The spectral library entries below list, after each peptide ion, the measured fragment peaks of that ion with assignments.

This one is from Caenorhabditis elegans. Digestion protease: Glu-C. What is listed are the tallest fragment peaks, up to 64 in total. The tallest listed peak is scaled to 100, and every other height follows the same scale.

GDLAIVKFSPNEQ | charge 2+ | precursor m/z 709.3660
240.107, 7; 276.098, 5
286.126, 15; 312.140, 16
329.159, 4; 357.160, 25
358.290, 4; 359.619, 7
414.279, 5; 425.231, 5
453.176, 6; 469.185, 6
470.246, 53; 487.203, 21
511.296, 7; 516.235, 8
526.263, 13; 558.266, 19
559.336, 14; 567.322, 16
569.327, 38 "b6"; 574.239, 34 "y5"
576.356, 11; 623.346, 7 "y11++"
623.848, 12; 645.355, 6
650.813, 14; 660.861, 12
691.288, 12; 700.364, 6 "parent-H2O++"
700.861, 20 "parent-NH3++"; 700.955, 3
721.312, 11 "y6"; 802.414, 11
844.481, 35 "b8"; 849.412, 40 "y7"
850.448, 3; 910.440, 7
914.424, 8; 915.559, 3
931.518, 77 "b9"; 933.527, 5
948.153, 2; 948.481, 38 "y8"
950.490, 4; 967.583, 5
986.538, 8; 1031.559, 12
1061.577, 47 "y9"; 1091.124, 2
1115.568, 3 "y10-NH3"; 1126.520, 8
1132.608, 11 "y10"; 1134.612, 2
1143.616, 13; 1146.265, 18
1146.757, 100; 1153.710, 2
1170.484, 2; 1267.444, 2
1271.641, 5 "b12"; 1330.620, 10
1416.721, 33; 2292.027, 99
Estimated confidence: 99%

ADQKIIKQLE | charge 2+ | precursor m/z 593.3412
463.265, 3; 464.279, 1
517.292, 3 "y4"; 556.304, 3 "b5"
585.322, 1; 630.380, 3 "y5"
669.392, 2 "b6"; 743.465, 2 "y6"
797.496, 2 "b7"; 982.593, 4 "y8-NH3"
999.605, 1 "y8"; 1038.629, 7 "b9"
1166.588, 3; 1168.633, 4
1185.676, 100 "parent"
Estimated confidence: 99%

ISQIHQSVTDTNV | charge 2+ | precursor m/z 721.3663
311.152, 1; 333.156, 1
430.185, 1 "y4-H2O"; 448.189, 2
532.218, 2 "y5-NH3"; 549.247, 6 "y5"
579.321, 2 "b5"; 591.813, 1
648.825, 3; 654.317, 3 "b12-NH3++"
656.313, 2 "y12-NH3++"; 662.831, 9 "b12++"
703.346, 4; 707.387, 3 "b6"
780.403, 2; 794.414, 4 "b7"
863.310, 2; 863.426, 2 "y8"
875.478, 3 "b8-H2O"; 881.451, 1
893.486, 13 "b8"; 994.534, 6 "b9"
1000.473, 1 "y9"; 1061.466, 3
1091.468, 1; 1106.538, 2
1109.555, 10 "b10"; 1113.553, 1 "y10"
1124.555, 1; 1166.534, 2
1192.602, 15 "b11-H2O"; 1193.568, 1 "b11-NH3"
1206.568, 1; 1210.597, 18 "b11"
1261.630, 3; 1280.606, 2
1289.604, 2; 1306.640, 16 "b12-H2O"
1325.612, 41; 1379.696, 5
1396.707, 10; 1406.687, 3
1423.703, 20; 1441.731, 100 "parent"
1445.722, 8
Estimated confidence: 99%

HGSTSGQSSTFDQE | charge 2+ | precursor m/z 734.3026
184.272, 3; 241.057, 3
260.069, 4; 276.089, 4
364.143, 4; 373.127, 4
374.109, 16; 391.138, 29
397.147, 5; 433.674, 3
470.190, 10 "b5"; 521.188, 7 "y4-NH3"
527.215, 4 "b6"; 532.701, 3
538.205, 21 "y4"; 538.289, 4
556.717, 3; 563.215, 4
578.741, 4; 579.244, 7
602.814, 3; 617.285, 3
627.286, 4 "a7"; 655.279, 44 "b7"
656.270, 4; 663.775, 5
703.298, 4; 716.196, 3
716.282, 13; 716.783, 13
726.297, 10 "y6"; 742.317, 31 "b8"
762.949, 3; 765.864, 3
796.308, 7 "y7-NH3"; 811.331, 7 "b9-H2O"
813.326, 18 "y7"; 829.347, 56 "b9"
831.375, 6; 847.471, 3
858.312, 3; 887.376, 4
894.348, 6; 901.324, 11
912.377, 24 "b10-H2O"; 930.404, 42 "b10"
998.414, 3 "y9"; 1016.461, 3
1033.487, 3; 1059.433, 26 "b11-H2O"
1077.459, 68 "b11"; 1173.498, 5
1190.497, 5; 1192.492, 49 "b12"
1209.500, 17; 1223.702, 6
1277.514, 21; 1284.512, 13
1303.527, 5 "b13-NH3"; 1320.525, 62 "b13"
1330.553, 4 "y13"; 1414.538, 12
1449.602, 100; 1467.614, 69
Estimated confidence: 99%